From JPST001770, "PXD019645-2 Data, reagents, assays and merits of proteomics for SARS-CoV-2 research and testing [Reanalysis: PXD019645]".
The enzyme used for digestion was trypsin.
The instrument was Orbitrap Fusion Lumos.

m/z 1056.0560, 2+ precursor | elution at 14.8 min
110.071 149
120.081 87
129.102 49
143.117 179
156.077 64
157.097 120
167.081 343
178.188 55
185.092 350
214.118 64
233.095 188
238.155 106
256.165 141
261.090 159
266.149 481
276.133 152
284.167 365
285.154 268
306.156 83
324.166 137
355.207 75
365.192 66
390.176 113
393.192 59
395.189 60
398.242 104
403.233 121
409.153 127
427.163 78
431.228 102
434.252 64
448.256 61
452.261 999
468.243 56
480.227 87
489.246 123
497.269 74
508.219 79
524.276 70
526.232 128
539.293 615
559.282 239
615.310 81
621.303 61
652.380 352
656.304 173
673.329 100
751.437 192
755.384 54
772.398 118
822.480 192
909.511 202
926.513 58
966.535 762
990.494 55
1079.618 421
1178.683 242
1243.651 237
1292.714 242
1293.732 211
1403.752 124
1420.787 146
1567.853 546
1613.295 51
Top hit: EMPSVFQNVLGSAVLSPAHK
Probability correct: 99%
Elemental formula: C94H151N25O28S; Intensity explained: 68%; Backbone bonds with an ion: 14 of 19; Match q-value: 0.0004; Precursor neutral mass: 2110.097 Da
Explained peaks:
- 110.071: imm. H
- 120.081: imm. F
- 129.102: y1-18
- 157.097: int(PS-28)
- 167.081: int(PS-18)
- 185.092: int(PS)
- 214.118: int(NV)
- 233.095: a2
- 261.090: b2
- 276.133: int(FQ)
- 284.167: y2
- 306.156: int(PAH)
- 355.207: y3
- 390.176: int(FQN)
- 427.163: b4-18
- 431.228: int(PSVF)
- 434.252: y4-18
- 452.261: y4
- 489.246: int(VFQN)
- 526.232: b5-18
- 539.293: y5
- 559.282: int(PSVFQ)
- 652.380: y6
- 673.329: int(PSVFQN)
- 751.437: y7
- 822.480: y8
- 909.511: y9
- 966.535: y10
- 1079.618: y11
- 1178.683: y12
- 1403.752: y14-17
- 1420.787: y14
- 1567.853: y15